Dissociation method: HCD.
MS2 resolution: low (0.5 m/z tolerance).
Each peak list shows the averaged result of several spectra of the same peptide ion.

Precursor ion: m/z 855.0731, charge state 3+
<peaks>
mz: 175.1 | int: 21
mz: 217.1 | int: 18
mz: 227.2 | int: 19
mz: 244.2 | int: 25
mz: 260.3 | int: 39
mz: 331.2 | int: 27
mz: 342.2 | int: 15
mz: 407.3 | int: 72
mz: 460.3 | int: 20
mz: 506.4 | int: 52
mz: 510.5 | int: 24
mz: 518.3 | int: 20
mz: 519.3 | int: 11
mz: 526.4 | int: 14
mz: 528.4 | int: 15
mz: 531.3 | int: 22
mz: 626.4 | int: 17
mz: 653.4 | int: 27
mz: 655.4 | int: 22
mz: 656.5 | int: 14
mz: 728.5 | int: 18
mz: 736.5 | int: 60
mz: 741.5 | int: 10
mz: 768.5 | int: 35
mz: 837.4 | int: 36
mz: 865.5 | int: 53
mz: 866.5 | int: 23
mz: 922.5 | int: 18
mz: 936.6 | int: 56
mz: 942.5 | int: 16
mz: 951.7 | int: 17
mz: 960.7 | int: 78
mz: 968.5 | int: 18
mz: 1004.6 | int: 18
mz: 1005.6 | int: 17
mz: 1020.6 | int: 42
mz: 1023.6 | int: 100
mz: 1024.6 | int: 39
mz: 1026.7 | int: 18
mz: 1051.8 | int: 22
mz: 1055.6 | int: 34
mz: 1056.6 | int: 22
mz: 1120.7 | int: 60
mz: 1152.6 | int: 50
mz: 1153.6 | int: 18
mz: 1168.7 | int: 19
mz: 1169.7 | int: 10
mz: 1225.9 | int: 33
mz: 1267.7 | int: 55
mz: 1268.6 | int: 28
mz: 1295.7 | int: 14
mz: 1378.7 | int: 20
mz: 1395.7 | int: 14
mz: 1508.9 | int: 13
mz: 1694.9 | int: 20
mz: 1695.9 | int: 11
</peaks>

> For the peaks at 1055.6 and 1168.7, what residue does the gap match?
Measured gap 113.1 versus residue mass 113.1: a match to leucine or isoleucine (L/I).

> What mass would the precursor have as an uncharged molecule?
Take the m/z, subtract 1.00728, multiply what remains by 3, and you get 2562.197 Da.

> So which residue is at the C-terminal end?
Residue: lysine (K).

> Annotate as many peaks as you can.
y2 260.3, y3 407.3, y4 506.4, y6 736.5, y7 865.5, y8 936.6, y9 1023.6, y10 1152.6, y11 1267.7, y12 1395.7, y13 1508.9, y15 1694.9, y17 2+ 960.7, y22 2+ 1225.9, b7 741.5, b10 1055.6, b10 2+ 528.4, b11 1168.7, y17-H2O 2+ 951.7, y19-H2O 2+ 1051.8, b6-H2O 626.4, b19-H2O 2+ 1020.6, y7 M+1 866.5, y9 M+1 1024.6, b10 M+1 1056.6, y10 M+1 1153.6, b11 M+1 1169.7, y11 M+1 1268.6, y15 M+1 1695.9

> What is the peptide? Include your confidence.
1. ITNDEAPKGEIQDESAEDDVFLK (0.99)

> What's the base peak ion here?
m/z 1023.6: y9, the last 9 residues (SAEDDVFLK), charge 1+.